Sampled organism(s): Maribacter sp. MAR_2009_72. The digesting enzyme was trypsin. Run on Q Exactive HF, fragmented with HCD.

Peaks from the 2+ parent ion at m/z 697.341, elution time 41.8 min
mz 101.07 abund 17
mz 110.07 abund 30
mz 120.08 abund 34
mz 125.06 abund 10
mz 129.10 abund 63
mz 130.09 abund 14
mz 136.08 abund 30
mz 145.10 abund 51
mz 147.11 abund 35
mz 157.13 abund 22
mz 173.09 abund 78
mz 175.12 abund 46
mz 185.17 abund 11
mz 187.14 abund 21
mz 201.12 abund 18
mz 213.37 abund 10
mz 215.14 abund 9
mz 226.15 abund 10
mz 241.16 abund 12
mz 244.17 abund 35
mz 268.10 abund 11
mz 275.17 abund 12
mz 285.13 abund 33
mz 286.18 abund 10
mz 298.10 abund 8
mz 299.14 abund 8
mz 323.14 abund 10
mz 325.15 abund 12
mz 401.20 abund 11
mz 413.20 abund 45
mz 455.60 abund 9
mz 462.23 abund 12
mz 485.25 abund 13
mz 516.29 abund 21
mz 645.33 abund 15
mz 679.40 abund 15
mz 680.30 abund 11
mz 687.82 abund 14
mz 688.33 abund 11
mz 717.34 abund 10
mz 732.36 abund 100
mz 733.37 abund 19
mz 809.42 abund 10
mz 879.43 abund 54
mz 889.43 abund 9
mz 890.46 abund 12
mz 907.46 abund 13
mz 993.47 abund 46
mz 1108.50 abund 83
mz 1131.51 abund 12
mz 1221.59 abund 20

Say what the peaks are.
175.12: y1+
516.29: y4+
645.33: y5+
732.36: y6+
879.43: y7+
993.47: y8+
1108.50: y9+
1221.59: y10+
173.09: b2+
286.18: b3+
401.20: b4+
145.10: a2+
688.33: p-H2O++
120.08: Imm-F

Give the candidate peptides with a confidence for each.
1. TAIN(deam)NFSENNIR [0.99]